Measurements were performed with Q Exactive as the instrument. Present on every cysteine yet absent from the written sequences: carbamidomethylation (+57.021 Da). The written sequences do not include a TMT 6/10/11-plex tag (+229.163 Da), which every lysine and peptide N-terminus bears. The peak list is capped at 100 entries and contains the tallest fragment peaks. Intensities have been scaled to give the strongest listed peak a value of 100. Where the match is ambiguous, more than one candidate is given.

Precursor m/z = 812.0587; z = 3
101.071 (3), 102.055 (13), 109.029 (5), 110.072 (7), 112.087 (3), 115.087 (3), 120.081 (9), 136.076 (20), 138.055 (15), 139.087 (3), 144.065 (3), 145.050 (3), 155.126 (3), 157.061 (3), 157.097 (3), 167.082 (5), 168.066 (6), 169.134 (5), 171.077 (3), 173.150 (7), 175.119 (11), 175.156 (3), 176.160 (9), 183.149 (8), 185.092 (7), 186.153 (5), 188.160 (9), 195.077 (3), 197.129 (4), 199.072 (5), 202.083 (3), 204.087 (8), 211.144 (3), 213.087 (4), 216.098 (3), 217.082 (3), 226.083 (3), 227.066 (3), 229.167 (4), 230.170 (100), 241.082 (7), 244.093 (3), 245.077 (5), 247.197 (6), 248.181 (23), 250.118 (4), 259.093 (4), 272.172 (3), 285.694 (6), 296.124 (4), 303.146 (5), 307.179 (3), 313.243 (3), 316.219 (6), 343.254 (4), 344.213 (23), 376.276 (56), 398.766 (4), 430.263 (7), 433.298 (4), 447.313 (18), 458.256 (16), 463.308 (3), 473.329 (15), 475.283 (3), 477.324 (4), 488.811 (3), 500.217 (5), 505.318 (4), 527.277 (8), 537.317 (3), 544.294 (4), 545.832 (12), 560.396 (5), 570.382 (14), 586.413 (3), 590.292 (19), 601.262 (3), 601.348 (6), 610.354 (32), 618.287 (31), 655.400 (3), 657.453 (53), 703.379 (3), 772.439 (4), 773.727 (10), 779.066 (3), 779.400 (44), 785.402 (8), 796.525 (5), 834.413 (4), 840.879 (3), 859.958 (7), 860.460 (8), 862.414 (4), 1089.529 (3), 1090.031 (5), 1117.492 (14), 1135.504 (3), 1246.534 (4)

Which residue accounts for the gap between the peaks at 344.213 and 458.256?
gap=114.043; residue=asparagine (N); residue mass=114.043

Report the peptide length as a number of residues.
16 amino acid residues.

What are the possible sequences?
NNCPFS(ph)ADENYRPLAK, probability 0.99

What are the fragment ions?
[(102.055, "imm(E)"), (112.087, "imm(R-NH3)"), (120.081, "imm(F)"), (136.076, "imm(Y)"), (183.149, "int(PL-CO)"), (211.144, "int(PL)"), (216.098, "int(EN-CO)"), (217.082, "int(DE-CO)"), (226.083, "int(EN-H2O)"), (227.066, "int(DE-H2O)"), (230.170, "tag ion"), (244.093, "int(EN)"), (245.077, "int(DE)"), (316.219, "a1"), (344.213, "b1"), (376.276, "y1"), (398.766, "y5-NH3(2+)"), (430.263, "a2"), (447.313, "y2"), (458.256, "b2"), (488.811, "y6(2+)"), (537.317, "y7-NH3(2+)"), (545.832, "y7(2+)"), (560.396, "y3"), (590.292, "a3"), (601.262, "b3-NH3"), (601.348, "y8-H2O(2+)"), (610.354, "y8(2+)"), (618.287, "b3"), (657.453, "y4"), (703.379, "y10(2+)"), (779.400, "prec-H3PO4(3+)"), (796.525, "y5-NH3"), (834.413, "a5"), (859.958, "y13-H3PO4(2+)"), (860.460, "y13-H3PO4(2+) iso1"), (862.414, "b5"), (1117.492, "b8-H3PO4"), (1246.534, "b9-H3PO4")]